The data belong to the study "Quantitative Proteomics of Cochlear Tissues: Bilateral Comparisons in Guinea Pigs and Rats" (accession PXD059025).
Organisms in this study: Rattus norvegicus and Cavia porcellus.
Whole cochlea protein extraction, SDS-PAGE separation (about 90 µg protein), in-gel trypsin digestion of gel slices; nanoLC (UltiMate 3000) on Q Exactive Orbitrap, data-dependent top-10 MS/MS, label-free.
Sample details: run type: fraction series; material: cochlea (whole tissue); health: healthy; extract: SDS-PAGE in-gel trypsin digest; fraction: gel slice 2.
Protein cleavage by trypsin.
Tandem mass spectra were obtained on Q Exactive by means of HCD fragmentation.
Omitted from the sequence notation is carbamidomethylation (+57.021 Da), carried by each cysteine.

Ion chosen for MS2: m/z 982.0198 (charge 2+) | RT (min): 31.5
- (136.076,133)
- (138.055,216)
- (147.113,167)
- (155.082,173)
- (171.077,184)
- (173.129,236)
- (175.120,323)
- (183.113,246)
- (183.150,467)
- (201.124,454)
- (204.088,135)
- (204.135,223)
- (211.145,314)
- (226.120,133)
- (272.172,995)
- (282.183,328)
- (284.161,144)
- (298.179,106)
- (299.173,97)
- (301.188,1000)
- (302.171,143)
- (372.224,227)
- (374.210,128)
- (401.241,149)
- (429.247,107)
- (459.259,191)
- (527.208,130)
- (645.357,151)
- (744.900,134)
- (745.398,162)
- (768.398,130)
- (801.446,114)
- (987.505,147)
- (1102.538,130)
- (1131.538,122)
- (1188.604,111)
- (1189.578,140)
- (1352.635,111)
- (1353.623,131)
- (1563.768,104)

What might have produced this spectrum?
VTVTPIYSN[Deamidated]GEGVSVSAPGK
Confidence: confident

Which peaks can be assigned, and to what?
Y immonium at 136.076; y1+ at 147.113; internal PG at 155.082; a2+ at 173.129; b2-H2O+ at 183.113; internal PI-CO at 183.150; b2+ at 201.124; y2+ at 204.135; internal PI at 211.145; internal APG at 226.120; b3-H2O+ at 282.183; y3-NH3+ at 284.161; internal VTP at 298.179; y3+ at 301.188; internal TVT at 302.171; y4+ at 372.224; internal PIY at 374.210; b4+ at 401.241; y5+ at 459.259; y7+ at 645.357; y9+ at 801.446; y11+ at 987.505; y12+ at 1102.538; y13+ at 1189.578; y14+ at 1352.635

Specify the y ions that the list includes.
y1, y2, y3, y4, y5, y7, y9, y11, y12, y13 and y14.